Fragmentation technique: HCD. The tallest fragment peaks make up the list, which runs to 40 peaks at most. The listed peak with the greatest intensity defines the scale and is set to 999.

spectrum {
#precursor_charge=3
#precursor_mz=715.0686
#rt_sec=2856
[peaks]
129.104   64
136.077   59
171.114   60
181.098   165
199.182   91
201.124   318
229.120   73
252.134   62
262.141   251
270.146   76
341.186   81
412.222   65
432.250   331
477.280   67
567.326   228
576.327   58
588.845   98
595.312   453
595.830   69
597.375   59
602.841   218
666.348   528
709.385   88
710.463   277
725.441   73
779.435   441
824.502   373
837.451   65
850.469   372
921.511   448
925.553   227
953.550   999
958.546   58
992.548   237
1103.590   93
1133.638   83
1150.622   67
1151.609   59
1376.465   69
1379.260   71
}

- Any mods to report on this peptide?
  The answer is yes: deamidation on N1.

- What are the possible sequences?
  N(deam)VLRIINEPTAAAIAYGLDK
Posterior probability: 99%

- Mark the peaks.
  y1-18 129.104
imm. Y 136.077
internal-GL 171.114
internal-LD-28 201.124
internal-LD 229.120
internal-PTA-18 252.134
y2 262.141
internal-PTA 270.146
internal-PTAA 341.186
internal-PTAAA 412.222
y4 432.250
b8(2+) 477.280
b10-18(2+) 567.326
b10(2+) 576.327
y5 595.312
y12(2+) 595.830
b5 597.375
b11-18(2+) 602.841
y6 666.348
p-17(3+) 709.385
b6 710.463
y7 779.435
b7 824.502
y8 850.469
y9 921.511
a8 925.553
b8 953.550
y10 992.548
b10-18 1133.638

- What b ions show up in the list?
  b5, b6, b7, b8 and b10.

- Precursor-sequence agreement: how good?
  From the calculated m/z, 715.0634, an error of +7.2 ppm follows.

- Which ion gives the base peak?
  At m/z 953.550: b8, corresponding to the first 8 residues (NVLRIINE), charge 1+.